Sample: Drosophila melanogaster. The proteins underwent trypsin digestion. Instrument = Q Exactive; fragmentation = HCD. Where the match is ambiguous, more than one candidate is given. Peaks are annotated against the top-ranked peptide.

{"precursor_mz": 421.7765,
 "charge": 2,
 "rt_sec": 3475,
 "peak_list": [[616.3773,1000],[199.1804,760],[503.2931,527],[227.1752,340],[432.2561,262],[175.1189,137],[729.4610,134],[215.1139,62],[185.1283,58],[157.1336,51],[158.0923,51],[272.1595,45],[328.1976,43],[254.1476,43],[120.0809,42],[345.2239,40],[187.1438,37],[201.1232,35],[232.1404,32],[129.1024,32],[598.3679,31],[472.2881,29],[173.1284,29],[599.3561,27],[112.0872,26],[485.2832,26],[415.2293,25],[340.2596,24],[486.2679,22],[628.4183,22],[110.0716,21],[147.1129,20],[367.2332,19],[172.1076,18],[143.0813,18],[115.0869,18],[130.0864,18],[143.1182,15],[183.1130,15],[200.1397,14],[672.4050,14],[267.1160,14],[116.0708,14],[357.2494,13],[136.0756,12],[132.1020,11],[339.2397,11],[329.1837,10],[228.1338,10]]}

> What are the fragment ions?
175.1189 y1 +R, 232.1404 y2 +G, 345.2239 y3 +L, 432.2561 y4 +S, 503.2931 y5 +A, 616.3773 y6 +L, 729.4610 y7 +L, 227.1752 b2 +LL, 340.2596 b3 +L, 158.0923 y1-NH3, 215.1139 y2-NH3, 328.1976 y3-NH3, 415.2293 y4-NH3, 485.2832 y5-H2O, 486.2679 y5-NH3, 598.3679 y6-H2O, 599.3561 y6-NH3, 199.1804 a2, 157.1336 internal-LA-CO, 173.1284 internal-SL-CO, 183.1130 internal-SL-H2O, 185.1283 internal-LA, 201.1232 internal-SL, 254.1476 internal-LAS-H2O, 272.1595 internal-LAS, 329.1837 internal-ASLG, 112.0872 imm(R-NH3)

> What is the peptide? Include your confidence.
1. LLLASLGR, 99%